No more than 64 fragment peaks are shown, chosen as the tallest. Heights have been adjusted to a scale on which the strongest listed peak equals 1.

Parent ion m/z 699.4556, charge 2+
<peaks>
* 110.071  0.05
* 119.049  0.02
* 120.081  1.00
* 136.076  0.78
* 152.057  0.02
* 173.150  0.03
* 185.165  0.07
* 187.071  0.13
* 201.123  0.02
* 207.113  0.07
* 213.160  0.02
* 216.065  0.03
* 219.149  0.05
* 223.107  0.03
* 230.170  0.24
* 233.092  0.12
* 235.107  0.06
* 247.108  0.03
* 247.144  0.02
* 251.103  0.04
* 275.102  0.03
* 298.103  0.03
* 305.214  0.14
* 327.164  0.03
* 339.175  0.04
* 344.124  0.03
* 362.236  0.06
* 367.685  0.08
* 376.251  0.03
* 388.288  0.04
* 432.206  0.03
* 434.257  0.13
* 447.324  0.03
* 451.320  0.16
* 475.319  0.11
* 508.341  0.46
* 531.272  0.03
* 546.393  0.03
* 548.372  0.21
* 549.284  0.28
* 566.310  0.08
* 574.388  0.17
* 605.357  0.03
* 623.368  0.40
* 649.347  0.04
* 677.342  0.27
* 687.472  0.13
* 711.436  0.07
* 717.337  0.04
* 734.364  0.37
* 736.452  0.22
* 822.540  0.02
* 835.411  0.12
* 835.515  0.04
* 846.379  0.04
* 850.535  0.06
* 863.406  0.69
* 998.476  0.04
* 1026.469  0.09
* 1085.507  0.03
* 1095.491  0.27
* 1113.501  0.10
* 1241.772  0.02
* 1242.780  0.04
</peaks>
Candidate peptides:
1. [+304.2071]-GLVIYPK[+304.2071] | 0.99
PTMs: a TMTpro tag on the N-terminus and a TMTpro tag on K7; Elemental formula: C55[13C]14H114N10[15N]4O15; Calculated monoisotopic mass: 1396.8939 Da; Intensity explained: 24%; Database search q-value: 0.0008; Protein: Ephrin-B1 (EFNB1, P98172); Species: Homo sapiens; Residues whose order the peaks leave open: none
Annotation:
451.32  y1
548.37  y2
711.44  y3
362.24  b1
475.32  b2
574.39  b3
687.47  b4
850.54  b5
447.32  a2
546.39  a3
822.54  a5
136.08  immonium Y
305.21  tag ion

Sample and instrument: Sample source (organism): Homo sapiens. The digestion used trypsin. Fragmentation by HCD; spectra measured on Orbitrap Exploris 480.